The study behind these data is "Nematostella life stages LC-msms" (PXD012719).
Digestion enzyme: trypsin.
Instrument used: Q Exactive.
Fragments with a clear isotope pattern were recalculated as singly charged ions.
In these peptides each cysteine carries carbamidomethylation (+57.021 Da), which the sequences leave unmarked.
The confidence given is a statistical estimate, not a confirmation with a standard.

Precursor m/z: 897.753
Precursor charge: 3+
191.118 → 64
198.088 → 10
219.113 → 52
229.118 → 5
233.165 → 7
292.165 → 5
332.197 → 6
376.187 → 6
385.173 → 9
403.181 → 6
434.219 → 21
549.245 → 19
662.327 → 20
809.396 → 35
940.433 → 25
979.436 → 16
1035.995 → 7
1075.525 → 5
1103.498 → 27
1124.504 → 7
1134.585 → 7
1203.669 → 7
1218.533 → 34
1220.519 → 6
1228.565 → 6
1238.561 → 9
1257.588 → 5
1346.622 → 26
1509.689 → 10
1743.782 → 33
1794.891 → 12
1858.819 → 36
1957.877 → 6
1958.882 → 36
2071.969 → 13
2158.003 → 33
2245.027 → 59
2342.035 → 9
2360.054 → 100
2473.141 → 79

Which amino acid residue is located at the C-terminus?
It is arginine (R).

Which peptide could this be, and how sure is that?
AFLDSSIVDSFYKDYMFLDCVR
P(correct): 0.99

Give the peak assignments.
y3 at 434.219, y4 at 549.245, y5 at 662.327, y6 at 809.396, y7 at 940.433, y8 at 1103.498, y9 at 1218.533, y10 at 1346.622, y11 at 1509.689, y13 at 1743.782, y14 at 1858.819, y15 at 1957.877, y15++ at 979.436, y16++ at 1035.995, y17 at 2158.003, y18 at 2245.027, y19 at 2360.054, y20 at 2473.141, b2 at 219.113, b3 at 332.197, y19-H2O at 2342.035, y20-NH3++ at 1228.565, a2 at 191.118, LD internal at 229.118, YK internal at 292.165, FLD internal at 376.187, LDSS internal at 403.181

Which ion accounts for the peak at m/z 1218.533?
Identity of m/z 1218.533: y9 - the last 9 residues (DYMFLDCVR), charge 1+.

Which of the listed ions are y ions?
y3, y4, y5, y6, y7, y8, y9, y10, y11, y13, y14, y15, y16, y17, y18, y19 and y20.